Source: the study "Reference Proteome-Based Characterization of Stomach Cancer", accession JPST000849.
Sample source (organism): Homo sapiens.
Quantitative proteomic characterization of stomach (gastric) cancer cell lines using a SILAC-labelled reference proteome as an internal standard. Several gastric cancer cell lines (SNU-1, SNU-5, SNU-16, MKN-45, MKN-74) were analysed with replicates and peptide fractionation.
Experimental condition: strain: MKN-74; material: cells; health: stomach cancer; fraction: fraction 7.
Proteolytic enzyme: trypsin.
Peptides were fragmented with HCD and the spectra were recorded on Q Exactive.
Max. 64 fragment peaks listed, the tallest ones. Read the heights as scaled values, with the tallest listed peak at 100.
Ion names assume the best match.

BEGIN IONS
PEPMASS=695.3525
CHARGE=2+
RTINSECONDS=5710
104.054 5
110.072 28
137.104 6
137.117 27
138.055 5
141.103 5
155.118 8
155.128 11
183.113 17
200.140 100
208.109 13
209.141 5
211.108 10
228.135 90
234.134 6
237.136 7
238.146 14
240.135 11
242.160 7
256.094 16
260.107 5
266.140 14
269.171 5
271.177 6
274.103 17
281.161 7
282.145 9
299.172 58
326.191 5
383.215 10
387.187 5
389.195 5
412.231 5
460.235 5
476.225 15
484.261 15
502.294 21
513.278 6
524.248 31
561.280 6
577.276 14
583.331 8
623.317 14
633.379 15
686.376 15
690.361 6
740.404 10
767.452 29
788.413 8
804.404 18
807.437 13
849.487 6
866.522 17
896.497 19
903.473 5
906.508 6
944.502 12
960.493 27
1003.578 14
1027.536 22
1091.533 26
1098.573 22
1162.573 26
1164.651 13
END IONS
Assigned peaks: imm(M) 104.054, y1-H2O+ 137.117, y1+ 155.128, a2+ 200.140, b2-NH3+ 211.108, b2+ 228.135, y2+ 242.160, int AMG 260.107, a3+ 271.177, b3-H2O+ 281.161, b3-NH3+ 282.145, b3+ 299.172, y3+ 389.195, y4-CH4SO+ 412.231, y4+ 476.225, y5-CH4SO+ 513.278, y5+ 577.276, y6+ 690.361, y7-CH4SO+ 740.404, y7+ 804.404, y9-CH4SO+ 896.497, y8+ 903.473, y9+ 960.493, y10-CH4SO+ 1027.536, y10+ 1091.533, y11-CH4SO+ 1098.573, y11+ 1162.573
Proposed peptides:
#1 NLAMGVNLTSM(+15.99)SK(+8.01) - high, 99%
PTMs: oxidation on M11 and a heavy SILAC label on K13; Monoisotopic mass: 1388.6883 Da; Error: +1.5 ppm; Backbone bonds with an ion: 11 of 12; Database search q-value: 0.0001; Source protein: Proliferating cell nuclear antigen (PCNA, P12004); Species: Homo sapiens; Order not fixed by the main ion series: N1-L2